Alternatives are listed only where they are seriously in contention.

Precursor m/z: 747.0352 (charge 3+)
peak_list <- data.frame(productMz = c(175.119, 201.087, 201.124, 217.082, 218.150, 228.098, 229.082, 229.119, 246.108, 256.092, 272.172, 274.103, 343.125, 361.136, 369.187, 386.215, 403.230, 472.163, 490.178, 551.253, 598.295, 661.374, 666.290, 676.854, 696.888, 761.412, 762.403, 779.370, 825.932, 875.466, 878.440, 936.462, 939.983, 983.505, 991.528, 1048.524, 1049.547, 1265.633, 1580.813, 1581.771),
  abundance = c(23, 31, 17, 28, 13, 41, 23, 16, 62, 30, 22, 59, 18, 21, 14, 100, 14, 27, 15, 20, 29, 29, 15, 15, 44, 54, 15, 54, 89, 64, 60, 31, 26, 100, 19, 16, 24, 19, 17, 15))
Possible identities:
1. [+57.0215]-SESEVEEAAAIIAQRPDNPR - 60%
2. SE[+57.0215]SEVEEAAAIIAQRPDNPR - 15%
Positional isomers that this scan does not fully resolve.
Marked peaks under the best match: 175.119: y1 +R, 272.172: y2 +P, 386.215: y3 +N, 598.295: y5 +PD, 661.374: y12++, 696.888: y13++ +A, 761.412: y14++ +E, 825.932: y15++ +E, 875.466: y16++ +V, 939.983: y17++ +E, 983.505: y18++ +S, 274.103: b2 +[+57.0215]-SE, 361.136: b3 +S, 490.178: b4 +E, 369.187: y3-NH3, 936.462: y8-NH3, 1049.547: y9-NH3, 256.092: b2-H2O, 343.125: b3-H2O, 472.163: b4-H2O, 246.108: a2, 201.087: internal EA, 201.124: internal EV-CO, 217.082: internal ES, 229.119: internal EV

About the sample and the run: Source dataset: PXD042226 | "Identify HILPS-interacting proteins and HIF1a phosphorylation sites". Origin (species): Homo sapiens. Recorded for this sample: material: in vitro kinase reaction (recombinant GST-HIF1a); treatment: kinase: PLK1 K82R (kinase-dead control). Proteins were digested with trypsin. Spectra were recorded on Q Exactive using HCD fragmentation.